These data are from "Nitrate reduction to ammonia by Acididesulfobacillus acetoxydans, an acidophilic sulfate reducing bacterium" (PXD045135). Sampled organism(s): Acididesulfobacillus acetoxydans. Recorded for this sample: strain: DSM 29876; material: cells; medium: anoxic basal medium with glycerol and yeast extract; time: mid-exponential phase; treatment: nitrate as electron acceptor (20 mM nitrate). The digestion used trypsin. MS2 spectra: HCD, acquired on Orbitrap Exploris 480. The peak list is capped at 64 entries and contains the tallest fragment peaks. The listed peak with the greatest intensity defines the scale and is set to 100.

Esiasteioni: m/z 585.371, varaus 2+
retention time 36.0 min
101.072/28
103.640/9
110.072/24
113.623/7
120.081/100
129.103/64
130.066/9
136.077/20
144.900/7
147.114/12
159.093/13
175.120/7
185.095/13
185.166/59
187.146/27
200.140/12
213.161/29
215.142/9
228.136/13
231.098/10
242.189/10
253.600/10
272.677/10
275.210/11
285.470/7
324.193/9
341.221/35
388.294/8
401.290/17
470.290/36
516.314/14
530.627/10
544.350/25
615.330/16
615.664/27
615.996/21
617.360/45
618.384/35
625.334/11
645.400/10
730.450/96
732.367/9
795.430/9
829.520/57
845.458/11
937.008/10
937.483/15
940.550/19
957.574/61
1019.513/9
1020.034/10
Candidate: LVQVITDLLR
Probability: 0.99
Close rivals: none
Mods: none; Calculated mass: 1168.7180 Da; Bonds covered: 7 of 9; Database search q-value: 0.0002; Protein match: Urocanate hydratase (DEACI_0868, A0A8S0XAP9); Measured neutral mass: 1168.727 Da; Residues whose order the peaks leave open: L1-V2
Peak identities: [(101.072, "imm(Q)"), (175.120, "y1"), (185.166, "a2"), (187.146, "IT-CO internal"), (200.140, "VQ-CO internal"), (213.161, "b2"), (215.142, "IT internal"), (228.136, "VQ internal"), (324.193, "b3-NH3"), (341.221, "b3"), (401.290, "y3"), (470.290, "y8-H2O++"), (516.314, "y4"), (617.360, "y5"), (730.450, "y6"), (829.520, "y7"), (940.550, "y8-NH3"), (957.574, "y8")]